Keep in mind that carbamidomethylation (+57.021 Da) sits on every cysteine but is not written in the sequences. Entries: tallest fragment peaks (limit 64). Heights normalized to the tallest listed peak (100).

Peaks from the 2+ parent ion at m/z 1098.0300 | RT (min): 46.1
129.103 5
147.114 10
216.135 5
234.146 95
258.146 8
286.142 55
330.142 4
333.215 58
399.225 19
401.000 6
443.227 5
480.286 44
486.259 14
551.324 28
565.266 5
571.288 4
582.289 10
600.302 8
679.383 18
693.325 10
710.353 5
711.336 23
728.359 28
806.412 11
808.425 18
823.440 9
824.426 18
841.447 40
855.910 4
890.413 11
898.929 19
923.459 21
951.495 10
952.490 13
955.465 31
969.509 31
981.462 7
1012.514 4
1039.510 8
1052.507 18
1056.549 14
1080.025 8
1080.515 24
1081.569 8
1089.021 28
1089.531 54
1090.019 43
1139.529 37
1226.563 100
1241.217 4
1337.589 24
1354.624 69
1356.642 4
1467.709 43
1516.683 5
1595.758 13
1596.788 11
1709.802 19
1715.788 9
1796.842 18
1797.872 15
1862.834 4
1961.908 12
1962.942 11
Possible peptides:
1. N(deam)GLLSNQLQSSEDEQAFVSK (confidence 0.99)
PTMs: deamidation on N1
Elemental formula: C92H147N25O37
Mass error: +2.9 ppm
Share of listed intensity explained: 86%
Organism: Homo sapiens
Order not fixed by the main ion series: N1-L3
What each peak is: y_1-18 = 129.103 | y_1 = 147.114 | y_2-18 = 216.135 | y_2 = 234.146 | a_3 = 258.146 | b_3 = 286.142 | int(SNQ) = 330.142 | y_3 = 333.215 | b_4 = 399.225 | int(LSNQ) = 443.227 | y_4 = 480.286 | b_5 = 486.259 | y_5 = 551.324 | b_6-18 = 582.289 | b_6 = 600.302 | y_6 = 679.383 | b_7-18 = 710.353 | b_7-17 = 711.336 | b_7 = 728.359 | y_7 = 808.425 | b_8-18 = 823.440 | b_8-17 = 824.426 | b_8 = 841.447 | y_16-17^2 = 890.413 | y_16^2 = 898.929 | y_8 = 923.459 | b_9-18 = 951.495 | b_9-17 = 952.490 | y_17^2 = 955.465 | b_9 = 969.509 | b_10-17 = 1039.510 | y_9 = 1052.507 | b_10 = 1056.549 | p-18^2 = 1089.021 | p-17^2 = 1089.531 | y_10 = 1139.529 | y_11 = 1226.563 | y_12-17 = 1337.589 | y_12 = 1354.624 | y_13 = 1467.709 | b_14 = 1516.683 | y_14 = 1595.758 | y_15 = 1709.802 | b_16 = 1715.788 | y_16 = 1796.842 | b_17 = 1862.834 | b_18 = 1961.908

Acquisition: The sample comes from Homo sapiens. The peptides result from digestion with trypsin. Method used for fragmentation: HCD.